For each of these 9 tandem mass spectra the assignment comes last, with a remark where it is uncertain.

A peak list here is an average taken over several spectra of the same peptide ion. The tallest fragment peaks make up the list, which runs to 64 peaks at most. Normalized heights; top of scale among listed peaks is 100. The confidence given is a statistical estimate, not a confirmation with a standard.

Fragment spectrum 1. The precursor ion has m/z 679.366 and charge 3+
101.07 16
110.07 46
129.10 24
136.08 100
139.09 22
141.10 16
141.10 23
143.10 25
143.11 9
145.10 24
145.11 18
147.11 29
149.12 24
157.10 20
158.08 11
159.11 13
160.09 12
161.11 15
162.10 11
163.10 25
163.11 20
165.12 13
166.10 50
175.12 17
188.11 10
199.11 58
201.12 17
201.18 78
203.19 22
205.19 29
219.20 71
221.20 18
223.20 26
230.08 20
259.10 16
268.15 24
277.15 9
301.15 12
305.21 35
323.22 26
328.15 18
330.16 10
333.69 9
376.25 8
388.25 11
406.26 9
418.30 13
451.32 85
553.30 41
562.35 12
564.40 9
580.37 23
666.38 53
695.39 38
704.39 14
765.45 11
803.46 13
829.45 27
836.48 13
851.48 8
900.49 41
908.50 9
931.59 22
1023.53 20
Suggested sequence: [iTRAQ8plex]-TM[Oxidation]LYAIN[Deamidated]GGVDEK[iTRAQ8plex] (99%)
Matched intensity: 35%
Bonds covered: 11 of 12
Order taken from the database: G9-V10
Assigned peaks: Imm-Y 136.08, y1 451.32, b3 666.38, b5 900.49, b2 553.30, y3 695.39, whole tag 305.21, b4 829.45, y2 580.37, internal N[Deamidated]GG 230.08, y7 1023.53, b5-CH4SO 836.48, y2-H2O 562.35, b4-CH4SO 765.45, y6 908.50, b1 406.26, y5 851.48

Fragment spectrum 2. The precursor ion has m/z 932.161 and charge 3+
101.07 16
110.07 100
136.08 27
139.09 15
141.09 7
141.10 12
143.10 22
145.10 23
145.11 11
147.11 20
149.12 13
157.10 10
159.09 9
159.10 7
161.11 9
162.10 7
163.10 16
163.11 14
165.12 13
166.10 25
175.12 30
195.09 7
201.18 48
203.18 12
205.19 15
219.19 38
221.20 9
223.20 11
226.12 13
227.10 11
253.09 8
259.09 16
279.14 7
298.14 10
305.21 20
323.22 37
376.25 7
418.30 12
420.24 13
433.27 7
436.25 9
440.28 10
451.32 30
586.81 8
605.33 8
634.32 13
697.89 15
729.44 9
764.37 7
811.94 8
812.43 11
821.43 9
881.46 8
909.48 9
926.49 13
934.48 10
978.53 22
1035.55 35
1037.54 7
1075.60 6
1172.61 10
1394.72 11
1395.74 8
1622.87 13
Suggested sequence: [iTRAQ8plex]-RIETLFTNDLDHGPYISETLR (90%)
Matched intensity: 34%
Bonds covered: 7 of 20
Order taken from the database: R1-D9, L10-D11, Y15-I16, S17-L20
Assigned peaks: Imm-H 110.07, y9 1035.55, y1 175.12, Imm-Y 136.08, y8 978.53, whole tag 305.21, b9²⁺ 697.89, b11 1622.87, precursor-NH3³⁺ 926.49, b11²⁺ isotope 812.43, y10 1172.61, y10²⁺ 586.81, b11²⁺ 811.94, y5 605.33, y7 881.46, y18-H2O²⁺ 1037.54

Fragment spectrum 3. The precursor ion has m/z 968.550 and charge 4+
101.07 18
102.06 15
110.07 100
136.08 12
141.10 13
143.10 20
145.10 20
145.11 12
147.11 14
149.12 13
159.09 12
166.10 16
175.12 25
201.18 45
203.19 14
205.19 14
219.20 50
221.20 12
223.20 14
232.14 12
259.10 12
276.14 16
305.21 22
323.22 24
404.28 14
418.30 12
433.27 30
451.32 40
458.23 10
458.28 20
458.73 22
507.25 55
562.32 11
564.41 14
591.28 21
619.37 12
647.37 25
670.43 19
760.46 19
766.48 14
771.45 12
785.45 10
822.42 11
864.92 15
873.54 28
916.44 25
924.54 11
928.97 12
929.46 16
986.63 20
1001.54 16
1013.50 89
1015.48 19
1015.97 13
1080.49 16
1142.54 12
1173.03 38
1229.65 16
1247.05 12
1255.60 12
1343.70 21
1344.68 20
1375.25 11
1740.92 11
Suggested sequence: [iTRAQ8plex]-QVDLIIHGGYLGQK[iTRAQ8plex]PTTVIDLTDDTPVVVR (90%)
Matched intensity: 28%
Bonds covered: 11 of 29
Order taken from the database: V2-D3, H7-G9, Y10-I19, D20-L21, T22-D23, T25-V29
Assigned peaks: Imm-H 110.07, b1 433.27, b5 873.54, y1 175.12, b3 647.37, whole tag 305.21, b6 986.63, y6 670.43, b4 760.46, Imm-Q 101.07, y9 1001.54, y11 1229.65, Imm-Y 136.08, b9²⁺ 619.37, y7 785.45

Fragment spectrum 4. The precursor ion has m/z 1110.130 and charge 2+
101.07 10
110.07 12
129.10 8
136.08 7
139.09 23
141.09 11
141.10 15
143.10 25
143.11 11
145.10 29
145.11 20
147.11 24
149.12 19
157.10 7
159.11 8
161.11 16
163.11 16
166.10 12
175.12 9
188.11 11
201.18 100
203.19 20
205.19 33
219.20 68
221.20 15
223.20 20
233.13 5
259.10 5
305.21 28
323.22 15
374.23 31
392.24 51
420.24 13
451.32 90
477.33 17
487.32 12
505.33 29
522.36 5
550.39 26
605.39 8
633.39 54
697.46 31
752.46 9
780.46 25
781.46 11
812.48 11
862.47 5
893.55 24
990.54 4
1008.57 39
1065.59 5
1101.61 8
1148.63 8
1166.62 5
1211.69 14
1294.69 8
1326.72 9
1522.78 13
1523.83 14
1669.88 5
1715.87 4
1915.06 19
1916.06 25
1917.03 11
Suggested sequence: [iTRAQ8plex]-SLQFLDGTQLDFVK[iTRAQ8plex] (99%)
Matched intensity: 44%
Bonds covered: 13 of 13
Order taken from the database: none
Assigned peaks: y1 451.32, b3 633.39, b1 392.24, b6 1008.57, y3 697.46, b2 505.33, whole tag 305.21, y2 550.39, b4 780.46, b5 893.55, a2 477.33, y8 1211.69, b11 1522.78, b2-H2O 487.32, b4 isotope 781.46, y4 812.48, Imm-Q 101.07, a4 752.46, y9 1326.72, precursor-NH3²⁺ 1101.61, a3 605.39, b8-H2O 1148.63, b9 1294.69, b7 1065.59, b8 1166.62, b12 1669.88

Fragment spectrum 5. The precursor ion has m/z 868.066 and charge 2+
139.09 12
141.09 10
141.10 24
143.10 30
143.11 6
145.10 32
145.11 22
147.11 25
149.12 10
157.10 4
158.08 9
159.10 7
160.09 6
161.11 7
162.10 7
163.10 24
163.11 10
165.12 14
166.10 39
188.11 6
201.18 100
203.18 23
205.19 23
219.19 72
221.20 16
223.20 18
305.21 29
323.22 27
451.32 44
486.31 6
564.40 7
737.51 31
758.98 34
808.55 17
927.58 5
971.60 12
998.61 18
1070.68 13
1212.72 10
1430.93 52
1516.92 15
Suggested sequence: [iTRAQ8plex]-K[iTRAQ8plex]AYVTLK[iTRAQ8plex] (99%)
Matched intensity: 20%
Bonds covered: 6 of 6
Order taken from the database: none
Assigned peaks: y1 451.32, b1 737.51, whole tag 305.21, y6 998.61, b2 808.55, b4 1070.68, b3 971.60, y2 564.40, y5 927.58

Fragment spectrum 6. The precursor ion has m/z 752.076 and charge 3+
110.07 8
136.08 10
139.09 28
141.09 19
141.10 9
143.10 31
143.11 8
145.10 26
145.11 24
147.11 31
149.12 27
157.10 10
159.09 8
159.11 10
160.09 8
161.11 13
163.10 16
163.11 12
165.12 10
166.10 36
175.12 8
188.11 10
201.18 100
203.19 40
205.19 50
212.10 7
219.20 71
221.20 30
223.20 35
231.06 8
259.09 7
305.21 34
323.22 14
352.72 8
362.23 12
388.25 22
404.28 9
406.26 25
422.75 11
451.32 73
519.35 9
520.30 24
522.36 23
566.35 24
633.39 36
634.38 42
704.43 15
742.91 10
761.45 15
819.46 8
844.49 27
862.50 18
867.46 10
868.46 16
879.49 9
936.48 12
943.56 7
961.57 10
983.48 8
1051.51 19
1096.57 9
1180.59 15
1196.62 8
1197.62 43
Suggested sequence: [iTRAQ8plex]-SGALAGTVLN[Deamidated]DANN[Deamidated]QAK[iTRAQ8plex] (55%) / [iTRAQ8plex]-SGALAGTVLN[Deamidated]DAN[Deamidated]NQAK[iTRAQ8plex] (40%)
These differ only in where the modification sits.
Assigned peaks for the first candidate: y1 451.32, b4 633.39, whole tag 305.21, b7-H2O 844.49, b3 520.30, y2 522.36, b7 862.50, b5 704.43, b6 761.45, y8 1180.59, b8 961.57, y5 879.49, b8-H2O 943.56

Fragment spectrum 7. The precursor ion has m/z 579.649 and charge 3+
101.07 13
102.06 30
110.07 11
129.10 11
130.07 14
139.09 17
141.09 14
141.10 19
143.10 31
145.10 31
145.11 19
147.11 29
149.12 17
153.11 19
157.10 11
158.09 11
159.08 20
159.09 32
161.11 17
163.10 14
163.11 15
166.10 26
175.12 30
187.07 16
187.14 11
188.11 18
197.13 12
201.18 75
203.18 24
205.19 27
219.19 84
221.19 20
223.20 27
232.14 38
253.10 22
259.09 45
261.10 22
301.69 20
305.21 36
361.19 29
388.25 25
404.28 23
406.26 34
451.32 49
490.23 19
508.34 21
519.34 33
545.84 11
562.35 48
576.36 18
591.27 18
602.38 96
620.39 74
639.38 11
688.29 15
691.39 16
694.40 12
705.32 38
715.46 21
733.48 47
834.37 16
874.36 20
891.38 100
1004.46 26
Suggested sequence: [iTRAQ8plex]-TLTLLGENTEEGR (99%)
Matched intensity: 41%
Bonds covered: 12 of 12
Order taken from the database: none
Assigned peaks: y8 891.38, b3-H2O 602.38, b3 620.39, b4 733.48, y6 705.32, y2 232.14, whole tag 305.21, b1 406.26, b2 519.34, Imm-E 102.06, y1 175.12, y3 361.19, y9 1004.46, b4-H2O 715.46, y8-NH3 874.36, y4 490.23, y5 591.27, y7 834.37, y6-NH3 688.29, y1-NH3 158.09

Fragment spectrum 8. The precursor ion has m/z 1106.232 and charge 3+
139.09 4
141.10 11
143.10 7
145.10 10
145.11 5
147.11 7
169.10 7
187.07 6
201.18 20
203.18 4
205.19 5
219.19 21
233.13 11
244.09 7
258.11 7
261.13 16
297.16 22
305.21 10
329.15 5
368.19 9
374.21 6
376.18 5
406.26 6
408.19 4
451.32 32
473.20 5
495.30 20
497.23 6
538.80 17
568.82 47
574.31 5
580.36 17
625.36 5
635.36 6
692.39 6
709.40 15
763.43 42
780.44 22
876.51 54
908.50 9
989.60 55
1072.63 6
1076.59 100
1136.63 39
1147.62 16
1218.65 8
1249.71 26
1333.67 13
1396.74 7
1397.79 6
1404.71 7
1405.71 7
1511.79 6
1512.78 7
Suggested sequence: [iTRAQ8plex]-TQTGALIM[Oxidation]IFDSADGAADAAPAQAEEK[iTRAQ8plex] (99%)
Matched intensity: 79%
Bonds covered: 19 of 26
Order taken from the database: Q2-T3, F10-D11, S12-A16, P21-A22
Assigned peaks: y7 1076.59, b7 989.60, b6 876.51, b5 763.43, b8 1136.63, y1 451.32, b9 1249.71, y4 780.44, internal PAQ 297.16, y7²⁺ 538.80, y2 580.36, y8 1147.62, internal IM[Oxidation] 261.13, y3 709.40, y10 1333.67, internal AP-CO 141.10, internal IM[Oxidation]-CO 233.13, whole tag 305.21, internal APAQ 368.19, y5 908.50, y9 1218.65, internal AAD 258.11, internal AP 169.10, internal ADG 244.09, y11 isotope 1405.71, y11 1404.71, b11 isotope 1512.78, b3 635.36, b4 692.39, internal LIM[Oxidation] 374.21, internal PAQAE 497.23, b8-CH4SO 1072.63, b11 1511.79, b1 406.26, internal AD 187.07, internal IFD 376.18, y8²⁺ 574.31, internal QAE 329.15, internal M[Oxidation]IF 408.19

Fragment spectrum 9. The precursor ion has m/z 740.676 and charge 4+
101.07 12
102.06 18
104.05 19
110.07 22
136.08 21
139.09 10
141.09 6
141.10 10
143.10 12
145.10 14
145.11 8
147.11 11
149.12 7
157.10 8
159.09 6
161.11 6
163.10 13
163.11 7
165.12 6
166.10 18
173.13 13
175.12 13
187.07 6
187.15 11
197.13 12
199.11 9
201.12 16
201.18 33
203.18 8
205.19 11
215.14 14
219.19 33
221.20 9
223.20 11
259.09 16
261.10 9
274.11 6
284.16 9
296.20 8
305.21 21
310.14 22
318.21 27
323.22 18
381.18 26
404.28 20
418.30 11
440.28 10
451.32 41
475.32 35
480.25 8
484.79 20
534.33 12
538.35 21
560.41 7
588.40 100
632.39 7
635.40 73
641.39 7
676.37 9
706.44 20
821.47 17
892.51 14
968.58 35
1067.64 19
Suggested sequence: [iTRAQ8plex]-VALPPDAVLTVTLSDASLADAPSK[iTRAQ8plex] (90%)
Matched intensity: 47%
Bonds covered: 11 of 23
Order taken from the database: P4-A7, L9-L18
Assigned peaks: b3 588.40, y3 635.40, y1 451.32, b2 475.32, b7 968.58, y3²⁺ 318.21, internal PPDA 381.18, internal PPD 310.14, y2 538.35, whole tag 305.21, b1 404.28, y4 706.44, b8 1067.64, y5 821.47, y6 892.51, internal PPDAV 480.25, a3 560.41, internal SDA 274.11

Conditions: Organism: Escherichia coli. MS2 fragmentation method: HCD.